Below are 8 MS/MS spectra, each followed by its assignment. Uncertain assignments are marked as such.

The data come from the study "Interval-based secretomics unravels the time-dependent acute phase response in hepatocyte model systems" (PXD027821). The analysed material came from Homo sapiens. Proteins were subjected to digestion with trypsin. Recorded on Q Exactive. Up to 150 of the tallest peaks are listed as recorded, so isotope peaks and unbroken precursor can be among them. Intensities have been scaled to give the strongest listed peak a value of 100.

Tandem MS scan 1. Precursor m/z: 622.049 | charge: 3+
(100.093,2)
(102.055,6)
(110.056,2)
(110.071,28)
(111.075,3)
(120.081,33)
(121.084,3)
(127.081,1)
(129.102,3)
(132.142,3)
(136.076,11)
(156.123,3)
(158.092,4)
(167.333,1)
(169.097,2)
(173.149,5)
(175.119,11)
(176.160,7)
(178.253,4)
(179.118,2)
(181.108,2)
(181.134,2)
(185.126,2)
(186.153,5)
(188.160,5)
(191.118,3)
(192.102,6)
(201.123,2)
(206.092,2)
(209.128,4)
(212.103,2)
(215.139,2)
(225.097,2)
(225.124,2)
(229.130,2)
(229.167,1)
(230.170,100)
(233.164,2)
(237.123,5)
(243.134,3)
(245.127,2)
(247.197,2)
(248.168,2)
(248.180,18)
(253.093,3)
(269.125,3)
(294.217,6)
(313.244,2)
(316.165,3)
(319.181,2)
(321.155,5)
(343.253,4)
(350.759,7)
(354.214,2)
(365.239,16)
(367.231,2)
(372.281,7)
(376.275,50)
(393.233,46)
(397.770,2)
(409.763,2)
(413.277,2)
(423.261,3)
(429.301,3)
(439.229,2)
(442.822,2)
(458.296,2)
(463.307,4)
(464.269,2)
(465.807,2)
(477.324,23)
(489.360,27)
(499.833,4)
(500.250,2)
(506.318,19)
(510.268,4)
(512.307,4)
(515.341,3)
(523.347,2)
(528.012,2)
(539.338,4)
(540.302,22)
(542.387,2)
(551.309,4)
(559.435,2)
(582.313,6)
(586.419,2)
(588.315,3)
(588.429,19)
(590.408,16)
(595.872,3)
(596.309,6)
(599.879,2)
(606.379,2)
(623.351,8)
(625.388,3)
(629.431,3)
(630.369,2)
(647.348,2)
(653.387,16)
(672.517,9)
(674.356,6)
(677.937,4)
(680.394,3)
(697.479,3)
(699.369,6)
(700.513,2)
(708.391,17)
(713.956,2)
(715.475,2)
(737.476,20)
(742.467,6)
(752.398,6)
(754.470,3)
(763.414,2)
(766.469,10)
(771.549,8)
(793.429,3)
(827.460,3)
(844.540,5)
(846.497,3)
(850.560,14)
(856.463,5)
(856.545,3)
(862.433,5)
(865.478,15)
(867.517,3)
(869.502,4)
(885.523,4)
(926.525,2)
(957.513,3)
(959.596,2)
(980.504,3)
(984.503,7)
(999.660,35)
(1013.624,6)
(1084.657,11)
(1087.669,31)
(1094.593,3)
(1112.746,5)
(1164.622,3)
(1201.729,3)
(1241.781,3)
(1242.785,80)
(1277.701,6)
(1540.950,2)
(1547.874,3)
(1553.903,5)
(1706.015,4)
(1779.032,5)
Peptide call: [+229.1629]-K[+229.1629]LALDIEIATYR
Confidence: low, 45%
Also possible: [+229.1629]-K[+229.1629]LALDLEIATYR - low, 45%
I/L variants: identical fragment masses.
Precursor neutral mass: 1863.125 Da
Ion assignments for the leading candidate: 102.055 (E immonium) | 136.076 (Y immonium) | 158.092 (y1-17) | 175.119 (y1) | 230.170 (cleaved tag) | 294.217 (b1^2) | 321.155 (y2-17) | 350.759 (b2^2) | 439.229 (y3) | 442.822 (b4^2) | 510.268 (y4) | 559.435 (a1) | 672.517 (a2) | 677.937 (b8^2) | 700.513 (b2) | 752.398 (y6) | 771.549 (b3) | 865.478 (y7) | 980.504 (y8) | 999.660 (b5) | 1112.746 (b6) | 1164.622 (y10) | 1241.781 (b7) | 1277.701 (y11)

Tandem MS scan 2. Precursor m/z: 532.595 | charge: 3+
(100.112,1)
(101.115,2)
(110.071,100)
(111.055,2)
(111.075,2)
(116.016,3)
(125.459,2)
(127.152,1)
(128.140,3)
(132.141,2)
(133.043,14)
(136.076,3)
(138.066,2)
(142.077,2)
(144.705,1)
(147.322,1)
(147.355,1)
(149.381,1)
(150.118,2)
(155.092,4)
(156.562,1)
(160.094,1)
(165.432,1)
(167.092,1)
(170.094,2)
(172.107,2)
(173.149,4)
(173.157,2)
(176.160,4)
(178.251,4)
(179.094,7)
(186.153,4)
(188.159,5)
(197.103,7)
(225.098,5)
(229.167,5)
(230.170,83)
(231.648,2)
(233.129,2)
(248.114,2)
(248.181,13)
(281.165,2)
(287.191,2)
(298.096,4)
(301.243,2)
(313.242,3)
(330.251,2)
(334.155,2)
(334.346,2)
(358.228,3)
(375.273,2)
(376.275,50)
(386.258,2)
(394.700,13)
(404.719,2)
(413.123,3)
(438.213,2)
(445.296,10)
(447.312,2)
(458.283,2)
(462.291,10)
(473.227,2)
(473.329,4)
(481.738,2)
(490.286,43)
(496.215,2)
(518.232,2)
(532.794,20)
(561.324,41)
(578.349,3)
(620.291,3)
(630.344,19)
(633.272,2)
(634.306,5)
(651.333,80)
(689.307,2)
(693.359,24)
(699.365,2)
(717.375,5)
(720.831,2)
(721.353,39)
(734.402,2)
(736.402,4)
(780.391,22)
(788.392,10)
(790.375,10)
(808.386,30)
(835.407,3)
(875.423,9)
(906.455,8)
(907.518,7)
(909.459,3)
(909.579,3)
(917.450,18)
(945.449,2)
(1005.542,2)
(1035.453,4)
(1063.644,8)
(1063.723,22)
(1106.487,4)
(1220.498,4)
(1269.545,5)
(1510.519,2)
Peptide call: [+229.1629]-PYAC[+57.0215]SHC[+57.0215]DK[+229.1629]
Confidence: high, 99%
Modifications: a TMT 6/10/11-plex tag on the N-terminus, carbamidomethylation on C4, carbamidomethylation on C7 and a TMT 6/10/11-plex tag on K9 | Formula: C62[13C]8H108N16[15N]2O20S2 | Backbone bonds with an ion: 7 of 8 | Organism: Homo sapiens | Precursor neutral mass: 1594.763 Da
Ion assignments: 110.071 (H immonium) | 111.075 (H immonium iso1) | 128.140 (reporter ion) | 133.043 (C(cam) immonium) | 136.076 (Y immonium) | 197.103 (internal-SH-28) | 225.098 (internal-SH) | 230.170 (cleaved tag) | 298.096 (internal-HC[+57.0215]) | 376.275 (y1) | 394.700 (y4^2) | 413.123 (internal-HC[+57.0215]D) | 438.213 (y5^2) | 462.291 (a2) | 473.227 (b6^2) | 490.286 (b2) | 518.232 (y6^2) | 561.324 (b3) | 634.306 (y3-17) | 651.333 (y3) | 693.359 (a4) | 721.353 (b4) | 780.391 (a5) | 788.392 (y4) | 790.375 (b5-18) | 808.386 (b5) | 875.423 (y5) | 917.450 (a6) | 945.449 (b6) | 1035.453 (y6) | 1106.487 (y7) | 1220.498 (b8) | 1269.545 (y8)

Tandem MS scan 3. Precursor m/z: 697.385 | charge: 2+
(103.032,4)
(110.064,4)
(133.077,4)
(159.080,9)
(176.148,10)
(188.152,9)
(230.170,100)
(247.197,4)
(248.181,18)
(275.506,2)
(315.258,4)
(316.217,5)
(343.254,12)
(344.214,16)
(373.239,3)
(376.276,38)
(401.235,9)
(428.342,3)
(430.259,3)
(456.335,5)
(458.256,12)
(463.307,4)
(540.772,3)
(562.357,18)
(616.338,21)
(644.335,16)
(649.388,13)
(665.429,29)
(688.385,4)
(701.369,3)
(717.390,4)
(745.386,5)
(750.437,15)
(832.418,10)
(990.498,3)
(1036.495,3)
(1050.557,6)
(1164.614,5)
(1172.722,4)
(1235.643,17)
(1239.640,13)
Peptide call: [+229.1629]-NGGWTSWK[+229.1629]
Confidence: high, 99%
Modifications: a TMT 6/10/11-plex tag on the N-terminus and a TMT 6/10/11-plex tag on K8 | Formula: C59[13C]8H98N14[15N]2O16 | Backbone bonds with an ion: 7 of 7 | Organism: Homo sapiens | Precursor neutral mass: 1392.755 Da
Ion assignments: 230.170 (cleaved tag) | 316.217 (a1) | 344.214 (b1) | 373.239 (a2) | 376.276 (y1) | 401.235 (b2) | 430.259 (a3) | 458.256 (b3) | 562.357 (y2) | 616.338 (a4) | 644.335 (b4) | 649.388 (y3) | 688.385 (p-18^2) | 717.390 (a5) | 745.386 (b5) | 750.437 (y4) | 832.418 (b6) | 1050.557 (y7)

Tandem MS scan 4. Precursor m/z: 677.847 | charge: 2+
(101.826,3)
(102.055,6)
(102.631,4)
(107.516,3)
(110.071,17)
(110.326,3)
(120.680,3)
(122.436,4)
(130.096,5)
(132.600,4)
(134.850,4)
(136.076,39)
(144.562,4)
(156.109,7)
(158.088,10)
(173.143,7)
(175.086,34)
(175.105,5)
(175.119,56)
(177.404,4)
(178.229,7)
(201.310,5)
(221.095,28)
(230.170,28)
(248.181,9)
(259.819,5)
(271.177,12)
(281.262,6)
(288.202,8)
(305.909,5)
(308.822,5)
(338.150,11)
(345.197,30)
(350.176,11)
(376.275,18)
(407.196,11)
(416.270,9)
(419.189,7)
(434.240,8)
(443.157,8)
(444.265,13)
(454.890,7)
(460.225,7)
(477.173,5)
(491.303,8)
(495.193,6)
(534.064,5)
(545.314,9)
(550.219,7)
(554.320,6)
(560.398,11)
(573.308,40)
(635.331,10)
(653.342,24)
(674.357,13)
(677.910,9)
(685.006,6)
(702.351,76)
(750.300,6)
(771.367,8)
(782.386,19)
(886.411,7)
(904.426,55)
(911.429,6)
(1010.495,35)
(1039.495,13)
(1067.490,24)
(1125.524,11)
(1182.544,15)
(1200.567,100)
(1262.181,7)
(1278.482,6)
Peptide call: [+229.1629]-DVEEW[+15.9949]YIR
Confidence: fairly high, 90%
Modifications: a TMT 6/10/11-plex tag on the N-terminus and oxidation on W5 | Formula: C59[13C]4H92N13[15N]O19 | Backbone bonds with an ion: 7 of 7 | Precursor neutral mass: 1353.679 Da
Ion assignments: 102.055 (E immonium) | 136.076 (Y immonium) | 175.119 (y1) | 230.170 (cleaved tag) | 271.177 (y2-17) | 288.202 (y2) | 345.197 (b1) | 416.270 (a2) | 434.240 (y3-17) | 444.265 (b2) | 545.314 (a3) | 573.308 (b3) | 635.331 (y4-18) | 653.342 (y4) | 674.357 (a4) | 702.351 (b4) | 782.386 (y5) | 886.411 (b5-18) | 904.426 (b5) | 911.429 (y6) | 1010.495 (y7) | 1039.495 (a6) | 1067.490 (b6)

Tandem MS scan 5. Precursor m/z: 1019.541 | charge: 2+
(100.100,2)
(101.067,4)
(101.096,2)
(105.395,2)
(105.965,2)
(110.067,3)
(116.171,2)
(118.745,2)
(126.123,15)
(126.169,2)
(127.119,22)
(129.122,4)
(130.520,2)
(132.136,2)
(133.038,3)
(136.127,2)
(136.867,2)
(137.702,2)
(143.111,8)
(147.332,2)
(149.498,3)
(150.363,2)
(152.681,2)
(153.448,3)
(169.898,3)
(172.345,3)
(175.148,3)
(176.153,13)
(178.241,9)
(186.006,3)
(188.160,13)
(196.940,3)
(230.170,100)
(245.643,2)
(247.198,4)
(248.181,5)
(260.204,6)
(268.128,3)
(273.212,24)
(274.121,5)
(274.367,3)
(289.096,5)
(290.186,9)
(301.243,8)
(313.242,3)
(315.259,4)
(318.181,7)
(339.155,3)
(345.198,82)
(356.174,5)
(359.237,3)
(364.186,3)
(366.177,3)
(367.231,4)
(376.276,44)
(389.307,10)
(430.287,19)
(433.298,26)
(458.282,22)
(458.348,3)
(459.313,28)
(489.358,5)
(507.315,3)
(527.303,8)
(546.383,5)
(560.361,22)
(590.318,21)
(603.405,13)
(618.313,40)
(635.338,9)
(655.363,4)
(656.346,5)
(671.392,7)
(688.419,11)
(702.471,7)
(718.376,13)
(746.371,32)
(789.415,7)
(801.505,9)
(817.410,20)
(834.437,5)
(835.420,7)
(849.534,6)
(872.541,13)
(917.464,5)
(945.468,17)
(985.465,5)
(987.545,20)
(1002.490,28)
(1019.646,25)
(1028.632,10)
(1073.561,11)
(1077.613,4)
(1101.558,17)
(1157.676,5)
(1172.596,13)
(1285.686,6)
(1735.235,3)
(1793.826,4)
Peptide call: [+229.1629]-DLC[+57.0215]QAQGVALQ[+0.9840]TM[+15.9949]K[+229.1629]
Confidence: medium, 80%
Also possible: [+229.1629]-DLC[+57.0215]QAQGVALQTM[+15.9949]K[+229.1629] as its M+1 isotope - very low, 10%
Either deamidation, or the instrument picked a heavier isotope.
Organism: Homo sapiens | Precursor neutral mass: 2037.067 Da
Ion assignments for the leading candidate: 126.123 (reporter ion) | 127.119 (reporter ion) | 230.170 (cleaved tag) | 345.198 (b1) | 376.276 (y1) | 430.287 (a2) | 458.282 (b2) | 459.313 (y2-64) | 560.361 (y3-64) | 590.318 (a3) | 618.313 (b3) | 718.376 (a4) | 746.371 (b4) | 789.415 (a5) | 817.410 (b5) | 945.468 (b6) | 985.465 (b7-17) | 987.545 (p-64^2) | 1002.490 (b7) | 1073.561 (a8) | 1101.558 (b8) | 1157.676 (y9-64) | 1172.596 (b9) | 1285.686 (b10)

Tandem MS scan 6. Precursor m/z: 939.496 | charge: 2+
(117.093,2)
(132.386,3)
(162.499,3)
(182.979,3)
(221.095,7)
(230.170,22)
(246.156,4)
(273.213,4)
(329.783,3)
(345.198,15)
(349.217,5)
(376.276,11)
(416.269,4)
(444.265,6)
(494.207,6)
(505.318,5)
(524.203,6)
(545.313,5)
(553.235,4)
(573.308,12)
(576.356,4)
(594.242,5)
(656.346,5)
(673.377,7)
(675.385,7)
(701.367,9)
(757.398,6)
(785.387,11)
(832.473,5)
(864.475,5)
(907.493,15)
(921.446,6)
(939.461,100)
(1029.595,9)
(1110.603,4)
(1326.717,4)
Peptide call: [+229.1629]-DVEM[+15.9949]EPVQQAEK[+229.1629] as its M+1 isotope
Confidence: fairly high, 85%
Modifications: a TMT 6/10/11-plex tag on the N-terminus, oxidation on M4 and a TMT 6/10/11-plex tag on K12 | Formula: C74[13C]8H135N17[15N]2O28S | Backbone bonds with an ion: 7 of 11 | Organism: Homo sapiens | Precursor neutral mass: 1876.977 Da (M+1 peak)
Ion assignments: 230.170 (cleaved tag) | 345.198 (b1) | 376.276 (y1) | 416.269 (a2) | 444.265 (b2) | 505.318 (y2) | 545.313 (a3) | 573.308 (b3) | 576.356 (y3) | 656.346 (b4-64) | 785.387 (b5-64) | 832.473 (y5)

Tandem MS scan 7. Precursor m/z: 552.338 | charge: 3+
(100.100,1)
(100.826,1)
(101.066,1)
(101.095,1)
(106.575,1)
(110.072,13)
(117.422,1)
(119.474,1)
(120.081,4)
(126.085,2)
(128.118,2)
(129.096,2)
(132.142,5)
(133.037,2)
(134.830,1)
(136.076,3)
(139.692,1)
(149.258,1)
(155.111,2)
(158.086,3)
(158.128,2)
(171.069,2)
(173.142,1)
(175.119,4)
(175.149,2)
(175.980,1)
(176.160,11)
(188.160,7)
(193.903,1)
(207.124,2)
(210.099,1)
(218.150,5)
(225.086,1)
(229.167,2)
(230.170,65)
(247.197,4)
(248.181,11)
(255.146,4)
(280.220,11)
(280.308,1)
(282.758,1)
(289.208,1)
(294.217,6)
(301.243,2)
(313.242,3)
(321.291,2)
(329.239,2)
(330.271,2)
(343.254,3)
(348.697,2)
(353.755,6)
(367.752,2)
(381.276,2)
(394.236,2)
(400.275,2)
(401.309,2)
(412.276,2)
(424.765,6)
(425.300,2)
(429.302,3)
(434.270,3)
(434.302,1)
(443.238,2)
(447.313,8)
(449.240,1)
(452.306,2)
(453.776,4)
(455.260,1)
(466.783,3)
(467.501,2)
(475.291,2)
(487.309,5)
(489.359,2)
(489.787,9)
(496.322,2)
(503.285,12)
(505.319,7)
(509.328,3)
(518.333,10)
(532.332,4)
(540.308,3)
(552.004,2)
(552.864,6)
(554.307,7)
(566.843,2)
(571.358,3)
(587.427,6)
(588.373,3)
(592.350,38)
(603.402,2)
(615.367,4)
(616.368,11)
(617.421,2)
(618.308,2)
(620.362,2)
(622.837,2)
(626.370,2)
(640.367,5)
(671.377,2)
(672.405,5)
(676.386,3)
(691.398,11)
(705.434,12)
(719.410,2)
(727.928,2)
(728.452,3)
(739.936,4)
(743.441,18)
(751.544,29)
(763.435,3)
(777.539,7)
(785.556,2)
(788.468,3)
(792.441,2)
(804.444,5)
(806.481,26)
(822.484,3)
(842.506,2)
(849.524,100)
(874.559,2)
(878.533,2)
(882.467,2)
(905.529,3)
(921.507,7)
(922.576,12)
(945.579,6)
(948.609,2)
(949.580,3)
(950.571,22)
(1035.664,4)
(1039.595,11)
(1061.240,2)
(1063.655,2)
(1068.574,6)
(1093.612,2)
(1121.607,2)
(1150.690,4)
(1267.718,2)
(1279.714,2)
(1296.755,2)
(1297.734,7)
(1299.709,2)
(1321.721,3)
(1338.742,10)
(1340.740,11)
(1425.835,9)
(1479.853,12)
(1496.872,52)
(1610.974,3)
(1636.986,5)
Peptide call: [+229.1629]-K[+229.1629]FDTISEK[+229.1629]
Confidence: high, 99%
Modifications: a TMT 6/10/11-plex tag on the N-terminus, a TMT 6/10/11-plex tag on K1 and a TMT 6/10/11-plex tag on K8 | Formula: C67[13C]12H130N13[15N]3O21 | Backbone bonds with an ion: 7 of 7 | Precursor neutral mass: 1653.992 Da | Peptide ends: one end was not made by the enzyme
Ion assignments: 120.081 (F immonium) | 230.170 (cleaved tag) | 294.217 (b1^2) | 367.752 (b2^2) | 466.783 (b4-18^2) | 487.309 (y2-18) | 505.319 (y2) | 532.332 (b5^2) | 566.843 (b6-18^2) | 587.427 (b1) | 592.350 (y3) | 640.367 (b7^2) | 705.434 (y4) | 788.468 (y5-18) | 806.481 (y5) | 849.524 (b3) | 921.507 (y6) | 922.576 (a4) | 950.571 (b4) | 1035.664 (a5) | 1063.655 (b5) | 1068.574 (y7) | 1150.690 (b6)

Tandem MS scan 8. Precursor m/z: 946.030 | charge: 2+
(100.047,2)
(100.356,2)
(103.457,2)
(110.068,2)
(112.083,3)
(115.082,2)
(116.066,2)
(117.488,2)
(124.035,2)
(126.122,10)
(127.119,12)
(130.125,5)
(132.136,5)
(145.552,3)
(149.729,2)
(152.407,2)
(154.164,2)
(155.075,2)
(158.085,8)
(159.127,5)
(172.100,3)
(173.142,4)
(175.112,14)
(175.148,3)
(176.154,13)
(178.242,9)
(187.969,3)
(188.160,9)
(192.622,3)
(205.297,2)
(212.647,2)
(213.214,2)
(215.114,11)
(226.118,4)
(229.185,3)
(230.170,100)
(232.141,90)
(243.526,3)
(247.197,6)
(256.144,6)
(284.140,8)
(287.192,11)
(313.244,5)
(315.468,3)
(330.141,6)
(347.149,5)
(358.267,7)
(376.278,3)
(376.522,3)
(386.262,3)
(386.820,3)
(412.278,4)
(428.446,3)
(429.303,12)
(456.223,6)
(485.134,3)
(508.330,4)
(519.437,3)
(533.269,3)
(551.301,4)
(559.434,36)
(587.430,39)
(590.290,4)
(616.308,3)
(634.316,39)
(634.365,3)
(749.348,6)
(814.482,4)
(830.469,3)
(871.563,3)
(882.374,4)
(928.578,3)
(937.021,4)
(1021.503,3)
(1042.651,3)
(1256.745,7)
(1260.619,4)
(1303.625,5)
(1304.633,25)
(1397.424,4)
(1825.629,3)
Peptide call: [+229.1629]-K[+229.1629]PWTAVDTSVDGR as its M+1 isotope
Confidence: high, 99%
Modifications: a TMT 6/10/11-plex tag on the N-terminus and a TMT 6/10/11-plex tag on K1 | Formula: C78[13C]8H138N20[15N]2O25 | Backbone bonds with an ion: 6 of 12 | Organism: Homo sapiens | Precursor neutral mass: 1890.045 Da (M+1 peak)
Ion assignments: 126.122 (reporter ion) | 127.119 (reporter ion) | 215.114 (y2-17) | 230.170 (cleaved tag) | 232.141 (y2) | 330.141 (y3-17) | 456.223 (internal-PWTA) | 533.269 (y5) | 559.434 (a1) | 587.430 (b1) | 616.308 (y6-18) | 634.316 (y6) | 749.348 (y7) | 937.021 (p-17^2) | 1042.651 (b5) | 1256.745 (b7) | 1303.625 (y12) | 1304.633 (y12 iso1)